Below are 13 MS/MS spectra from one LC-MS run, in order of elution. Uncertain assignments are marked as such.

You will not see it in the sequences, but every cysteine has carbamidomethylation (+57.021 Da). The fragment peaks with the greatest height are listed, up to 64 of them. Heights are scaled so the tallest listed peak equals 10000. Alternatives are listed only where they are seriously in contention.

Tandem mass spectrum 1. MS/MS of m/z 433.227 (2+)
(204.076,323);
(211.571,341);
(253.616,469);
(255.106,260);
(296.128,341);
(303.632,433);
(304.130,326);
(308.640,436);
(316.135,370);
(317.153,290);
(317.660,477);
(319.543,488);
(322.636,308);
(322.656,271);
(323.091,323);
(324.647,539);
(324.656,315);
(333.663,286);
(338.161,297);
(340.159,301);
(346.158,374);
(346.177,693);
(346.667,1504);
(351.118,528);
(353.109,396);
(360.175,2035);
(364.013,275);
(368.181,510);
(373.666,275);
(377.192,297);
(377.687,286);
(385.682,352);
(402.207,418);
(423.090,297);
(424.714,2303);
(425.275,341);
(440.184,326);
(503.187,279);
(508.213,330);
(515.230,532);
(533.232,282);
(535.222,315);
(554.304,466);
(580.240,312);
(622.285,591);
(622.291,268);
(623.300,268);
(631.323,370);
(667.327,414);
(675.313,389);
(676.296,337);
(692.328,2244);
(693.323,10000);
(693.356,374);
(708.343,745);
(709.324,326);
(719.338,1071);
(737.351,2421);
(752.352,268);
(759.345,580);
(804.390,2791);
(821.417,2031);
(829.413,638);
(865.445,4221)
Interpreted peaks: no assignments
Proposed sequence: unidentified

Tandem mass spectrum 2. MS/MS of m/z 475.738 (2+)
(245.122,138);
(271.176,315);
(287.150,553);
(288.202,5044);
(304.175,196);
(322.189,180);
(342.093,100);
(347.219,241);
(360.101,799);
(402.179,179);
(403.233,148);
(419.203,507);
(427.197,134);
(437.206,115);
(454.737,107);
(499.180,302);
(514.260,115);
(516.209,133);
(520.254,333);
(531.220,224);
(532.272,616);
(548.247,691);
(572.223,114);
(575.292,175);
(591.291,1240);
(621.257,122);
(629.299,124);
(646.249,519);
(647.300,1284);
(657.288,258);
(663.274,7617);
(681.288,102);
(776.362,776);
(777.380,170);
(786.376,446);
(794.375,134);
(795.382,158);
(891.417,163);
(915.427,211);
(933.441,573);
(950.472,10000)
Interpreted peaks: no assignments
Proposed sequence: unidentified

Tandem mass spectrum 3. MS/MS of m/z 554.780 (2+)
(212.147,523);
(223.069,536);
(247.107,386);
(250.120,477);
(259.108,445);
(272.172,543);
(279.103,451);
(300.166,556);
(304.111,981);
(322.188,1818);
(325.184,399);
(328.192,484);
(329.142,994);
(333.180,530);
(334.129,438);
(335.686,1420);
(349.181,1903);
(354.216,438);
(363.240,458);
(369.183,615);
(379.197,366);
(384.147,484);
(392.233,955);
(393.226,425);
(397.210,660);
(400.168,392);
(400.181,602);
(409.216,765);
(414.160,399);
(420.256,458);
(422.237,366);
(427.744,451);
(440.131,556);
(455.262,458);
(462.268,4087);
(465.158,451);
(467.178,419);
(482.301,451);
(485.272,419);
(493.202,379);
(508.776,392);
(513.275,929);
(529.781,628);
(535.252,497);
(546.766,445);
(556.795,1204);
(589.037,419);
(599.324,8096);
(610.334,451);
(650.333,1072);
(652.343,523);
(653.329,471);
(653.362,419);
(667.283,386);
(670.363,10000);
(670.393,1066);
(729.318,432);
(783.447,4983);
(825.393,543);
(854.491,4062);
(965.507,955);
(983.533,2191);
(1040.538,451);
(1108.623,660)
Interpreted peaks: no assignments
Proposed sequence: none found

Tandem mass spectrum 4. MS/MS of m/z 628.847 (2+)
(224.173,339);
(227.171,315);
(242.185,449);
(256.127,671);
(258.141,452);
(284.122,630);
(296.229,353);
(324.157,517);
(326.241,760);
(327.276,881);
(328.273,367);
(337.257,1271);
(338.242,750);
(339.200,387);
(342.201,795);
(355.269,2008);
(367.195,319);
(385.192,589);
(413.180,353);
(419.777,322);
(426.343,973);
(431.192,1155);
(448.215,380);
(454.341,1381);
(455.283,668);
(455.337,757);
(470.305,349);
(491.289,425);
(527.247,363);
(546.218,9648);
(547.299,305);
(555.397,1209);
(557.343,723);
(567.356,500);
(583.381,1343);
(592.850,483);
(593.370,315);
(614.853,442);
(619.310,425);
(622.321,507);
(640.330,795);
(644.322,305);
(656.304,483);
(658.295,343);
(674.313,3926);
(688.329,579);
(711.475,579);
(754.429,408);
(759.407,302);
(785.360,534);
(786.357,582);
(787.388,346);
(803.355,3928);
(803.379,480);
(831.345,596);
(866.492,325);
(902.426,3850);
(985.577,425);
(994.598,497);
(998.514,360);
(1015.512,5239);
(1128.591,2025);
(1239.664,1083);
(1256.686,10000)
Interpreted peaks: no assignments
Proposed sequence: no peptide assigned

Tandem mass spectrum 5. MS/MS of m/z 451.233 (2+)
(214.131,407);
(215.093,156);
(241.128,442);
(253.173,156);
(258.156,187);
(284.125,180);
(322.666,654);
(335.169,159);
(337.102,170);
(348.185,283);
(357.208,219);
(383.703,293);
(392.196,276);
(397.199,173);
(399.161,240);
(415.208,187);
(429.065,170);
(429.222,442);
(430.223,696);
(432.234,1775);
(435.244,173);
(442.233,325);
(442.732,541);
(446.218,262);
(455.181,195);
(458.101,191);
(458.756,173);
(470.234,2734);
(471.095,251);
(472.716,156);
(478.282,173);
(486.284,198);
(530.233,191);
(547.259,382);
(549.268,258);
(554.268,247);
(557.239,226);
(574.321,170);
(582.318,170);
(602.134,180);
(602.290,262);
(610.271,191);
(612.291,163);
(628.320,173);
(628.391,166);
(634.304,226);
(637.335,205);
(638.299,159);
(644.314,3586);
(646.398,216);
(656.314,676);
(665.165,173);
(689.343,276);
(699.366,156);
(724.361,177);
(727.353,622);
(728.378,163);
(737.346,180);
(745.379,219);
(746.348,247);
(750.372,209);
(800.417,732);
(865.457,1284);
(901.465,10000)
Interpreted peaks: no assignments
Proposed sequence: not identified

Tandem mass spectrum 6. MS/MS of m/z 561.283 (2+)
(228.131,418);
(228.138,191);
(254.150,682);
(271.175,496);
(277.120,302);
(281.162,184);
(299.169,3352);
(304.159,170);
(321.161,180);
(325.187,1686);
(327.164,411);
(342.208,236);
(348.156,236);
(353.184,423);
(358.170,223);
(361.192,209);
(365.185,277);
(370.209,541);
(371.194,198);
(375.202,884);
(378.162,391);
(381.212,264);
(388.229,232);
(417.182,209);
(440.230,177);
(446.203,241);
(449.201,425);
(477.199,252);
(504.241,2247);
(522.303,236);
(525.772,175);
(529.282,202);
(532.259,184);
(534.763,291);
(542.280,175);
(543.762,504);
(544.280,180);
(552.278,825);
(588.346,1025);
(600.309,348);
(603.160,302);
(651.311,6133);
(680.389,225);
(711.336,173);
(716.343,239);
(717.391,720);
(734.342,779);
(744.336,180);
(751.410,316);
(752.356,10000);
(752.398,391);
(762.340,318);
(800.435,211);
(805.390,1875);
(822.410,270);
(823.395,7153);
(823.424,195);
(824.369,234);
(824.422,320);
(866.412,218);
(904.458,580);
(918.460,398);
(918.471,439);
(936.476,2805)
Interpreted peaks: no assignments
Proposed sequence: unknown

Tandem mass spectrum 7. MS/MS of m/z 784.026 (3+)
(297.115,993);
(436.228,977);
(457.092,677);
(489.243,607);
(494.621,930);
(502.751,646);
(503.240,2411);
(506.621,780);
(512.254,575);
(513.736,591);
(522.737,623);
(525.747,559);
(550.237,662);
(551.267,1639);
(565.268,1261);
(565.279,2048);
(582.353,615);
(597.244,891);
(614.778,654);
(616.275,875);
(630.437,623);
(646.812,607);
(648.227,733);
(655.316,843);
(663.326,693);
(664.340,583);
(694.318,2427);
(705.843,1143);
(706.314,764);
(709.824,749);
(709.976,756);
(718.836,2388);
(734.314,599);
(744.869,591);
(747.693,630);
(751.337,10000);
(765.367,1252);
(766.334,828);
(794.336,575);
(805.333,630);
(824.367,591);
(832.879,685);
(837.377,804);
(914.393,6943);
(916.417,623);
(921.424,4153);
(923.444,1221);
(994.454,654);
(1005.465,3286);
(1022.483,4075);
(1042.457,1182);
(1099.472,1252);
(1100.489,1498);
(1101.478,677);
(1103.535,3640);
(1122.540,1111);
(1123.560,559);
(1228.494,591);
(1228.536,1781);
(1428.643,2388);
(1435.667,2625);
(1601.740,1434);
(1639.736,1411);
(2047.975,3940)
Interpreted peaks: no assignments
Proposed sequence: none found

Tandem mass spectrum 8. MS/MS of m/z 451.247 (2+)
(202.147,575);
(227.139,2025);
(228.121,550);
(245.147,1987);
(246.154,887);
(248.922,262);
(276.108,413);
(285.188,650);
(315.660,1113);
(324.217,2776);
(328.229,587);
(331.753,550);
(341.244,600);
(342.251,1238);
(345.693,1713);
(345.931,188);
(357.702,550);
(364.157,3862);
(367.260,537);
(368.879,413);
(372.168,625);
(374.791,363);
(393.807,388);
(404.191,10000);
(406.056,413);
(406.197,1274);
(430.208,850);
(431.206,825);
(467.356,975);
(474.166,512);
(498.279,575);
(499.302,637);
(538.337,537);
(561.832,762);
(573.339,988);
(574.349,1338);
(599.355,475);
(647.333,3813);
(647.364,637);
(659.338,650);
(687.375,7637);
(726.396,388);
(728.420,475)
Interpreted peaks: no assignments
Proposed sequence: none found

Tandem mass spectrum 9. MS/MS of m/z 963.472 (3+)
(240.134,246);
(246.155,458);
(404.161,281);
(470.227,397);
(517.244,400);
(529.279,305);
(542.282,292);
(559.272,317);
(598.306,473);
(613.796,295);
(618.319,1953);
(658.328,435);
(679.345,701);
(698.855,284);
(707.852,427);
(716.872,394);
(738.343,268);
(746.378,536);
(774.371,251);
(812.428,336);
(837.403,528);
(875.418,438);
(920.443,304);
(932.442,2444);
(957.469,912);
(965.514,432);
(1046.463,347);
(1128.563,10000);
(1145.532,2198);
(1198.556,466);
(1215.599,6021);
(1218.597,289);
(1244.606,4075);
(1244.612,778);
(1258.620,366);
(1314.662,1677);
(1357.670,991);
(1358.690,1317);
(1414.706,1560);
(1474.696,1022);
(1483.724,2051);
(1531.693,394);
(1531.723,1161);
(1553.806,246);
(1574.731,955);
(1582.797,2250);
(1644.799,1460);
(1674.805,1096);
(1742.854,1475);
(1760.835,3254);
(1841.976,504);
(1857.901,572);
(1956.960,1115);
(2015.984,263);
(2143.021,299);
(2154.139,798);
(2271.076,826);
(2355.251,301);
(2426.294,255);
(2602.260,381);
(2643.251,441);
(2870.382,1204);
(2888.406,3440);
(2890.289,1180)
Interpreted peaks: no assignments
Proposed sequence: unassigned
Some peaks fit a peptide that may have been co-isolated: NGLDTSKVDDVVLGCVSPVGEQGSDIAR (3+, m/z 963.15): y(2) = 246.155, y(6) = 618.319, y(7) = 746.378, y(8) = 875.418, y(9) = 932.442, y(11) = 1128.563, y(12) = 1215.599, y(13) = 1314.662, y(14) = 1474.696, y(15) = 1531.723, y(16) = 1644.799

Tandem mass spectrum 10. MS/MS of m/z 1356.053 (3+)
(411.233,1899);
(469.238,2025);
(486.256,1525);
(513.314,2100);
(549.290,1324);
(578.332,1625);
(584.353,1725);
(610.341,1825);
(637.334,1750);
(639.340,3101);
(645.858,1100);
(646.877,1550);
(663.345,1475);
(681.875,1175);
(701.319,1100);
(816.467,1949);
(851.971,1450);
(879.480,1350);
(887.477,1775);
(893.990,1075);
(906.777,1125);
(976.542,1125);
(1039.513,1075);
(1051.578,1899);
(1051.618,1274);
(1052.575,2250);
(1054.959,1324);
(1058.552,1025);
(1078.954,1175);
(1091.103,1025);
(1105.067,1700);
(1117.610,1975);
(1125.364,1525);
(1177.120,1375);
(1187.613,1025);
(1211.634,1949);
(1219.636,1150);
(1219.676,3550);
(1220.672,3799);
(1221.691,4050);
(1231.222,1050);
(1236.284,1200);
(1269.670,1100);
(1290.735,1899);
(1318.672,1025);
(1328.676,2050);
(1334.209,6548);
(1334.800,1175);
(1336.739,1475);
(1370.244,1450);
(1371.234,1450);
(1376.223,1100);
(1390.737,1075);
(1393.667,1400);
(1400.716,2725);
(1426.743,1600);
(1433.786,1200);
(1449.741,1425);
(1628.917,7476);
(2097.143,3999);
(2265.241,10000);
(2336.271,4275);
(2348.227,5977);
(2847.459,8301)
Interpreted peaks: no assignments
Proposed sequence: unassigned

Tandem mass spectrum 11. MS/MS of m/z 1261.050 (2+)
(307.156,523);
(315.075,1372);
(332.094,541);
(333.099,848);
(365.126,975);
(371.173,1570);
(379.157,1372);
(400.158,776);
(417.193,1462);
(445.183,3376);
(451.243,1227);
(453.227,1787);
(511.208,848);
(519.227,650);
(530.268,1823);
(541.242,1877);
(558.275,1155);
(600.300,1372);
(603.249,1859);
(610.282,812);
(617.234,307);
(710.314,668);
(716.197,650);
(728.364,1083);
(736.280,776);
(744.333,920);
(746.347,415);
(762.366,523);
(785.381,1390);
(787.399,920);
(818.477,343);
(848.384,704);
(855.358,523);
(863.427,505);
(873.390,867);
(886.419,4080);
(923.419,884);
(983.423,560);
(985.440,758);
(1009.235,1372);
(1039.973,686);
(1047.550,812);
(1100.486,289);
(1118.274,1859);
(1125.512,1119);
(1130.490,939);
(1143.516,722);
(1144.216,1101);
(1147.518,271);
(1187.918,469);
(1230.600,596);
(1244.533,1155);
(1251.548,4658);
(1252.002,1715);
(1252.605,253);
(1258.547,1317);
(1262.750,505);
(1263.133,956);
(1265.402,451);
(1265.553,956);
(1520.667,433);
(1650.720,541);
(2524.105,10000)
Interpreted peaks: no assignments
Proposed sequence: unassigned
Some peaks fit a peptide that may have been co-isolated: GCNILDAQQFDDQETGQFFMR (2+, m/z 1260.55): b(4) = 445.183, y(3) = 453.227, y(4) = 600.300, b(7) = 744.333, y(6) = 785.381, y(7) = 886.419, b(10) = 1147.518, y(10) = 1258.547

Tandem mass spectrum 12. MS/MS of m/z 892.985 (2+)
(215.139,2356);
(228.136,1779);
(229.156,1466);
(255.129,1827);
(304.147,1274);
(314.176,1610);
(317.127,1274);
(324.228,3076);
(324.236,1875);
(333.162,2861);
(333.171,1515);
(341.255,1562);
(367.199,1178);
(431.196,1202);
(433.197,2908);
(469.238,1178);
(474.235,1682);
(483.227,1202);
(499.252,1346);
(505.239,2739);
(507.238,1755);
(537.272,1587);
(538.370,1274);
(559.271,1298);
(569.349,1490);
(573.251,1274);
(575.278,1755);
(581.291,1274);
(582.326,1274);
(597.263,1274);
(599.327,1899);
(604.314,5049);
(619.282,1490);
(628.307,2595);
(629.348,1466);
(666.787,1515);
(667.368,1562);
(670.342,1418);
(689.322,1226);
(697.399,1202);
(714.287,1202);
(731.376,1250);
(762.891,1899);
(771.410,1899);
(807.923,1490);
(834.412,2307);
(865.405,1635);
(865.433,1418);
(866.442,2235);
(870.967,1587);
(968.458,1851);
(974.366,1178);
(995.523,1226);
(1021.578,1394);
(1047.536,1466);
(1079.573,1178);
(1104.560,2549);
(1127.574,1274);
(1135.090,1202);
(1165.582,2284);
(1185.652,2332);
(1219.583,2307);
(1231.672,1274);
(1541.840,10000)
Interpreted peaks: no assignments
Proposed sequence: none found

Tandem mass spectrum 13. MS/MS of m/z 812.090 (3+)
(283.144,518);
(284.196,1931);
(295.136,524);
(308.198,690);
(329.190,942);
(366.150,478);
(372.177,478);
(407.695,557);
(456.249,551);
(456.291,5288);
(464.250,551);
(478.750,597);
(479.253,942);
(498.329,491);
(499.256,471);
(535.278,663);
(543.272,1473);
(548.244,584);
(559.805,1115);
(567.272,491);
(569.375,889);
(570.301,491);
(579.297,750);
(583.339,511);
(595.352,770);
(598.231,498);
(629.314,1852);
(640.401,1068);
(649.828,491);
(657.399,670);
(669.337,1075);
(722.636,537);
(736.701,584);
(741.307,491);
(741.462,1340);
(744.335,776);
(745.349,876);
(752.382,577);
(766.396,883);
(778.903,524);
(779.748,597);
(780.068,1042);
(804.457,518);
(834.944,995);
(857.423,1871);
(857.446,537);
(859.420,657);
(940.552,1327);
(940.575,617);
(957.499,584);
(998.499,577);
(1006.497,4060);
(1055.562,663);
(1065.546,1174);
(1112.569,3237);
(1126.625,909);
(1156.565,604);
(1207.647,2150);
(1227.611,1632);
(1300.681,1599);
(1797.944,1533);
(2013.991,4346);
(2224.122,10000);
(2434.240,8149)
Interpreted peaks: no assignments
Proposed sequence: no reliable match
Some peaks fit a peptide that may have been co-isolated: GLLLTDAAQTALPALR (2+, m/z 812.48): b(3) = 284.196, y(4) = 456.291, b(5) = 498.329, y(5) = 569.375, y(7) = 741.462, y(9) = 940.552, y(11) = 1126.625

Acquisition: The biological source of the sample is Caulobacter vibrioides NA1000. Enzyme used for proteolysis: trypsin. Mass spectrometer used: timsTOF Pro.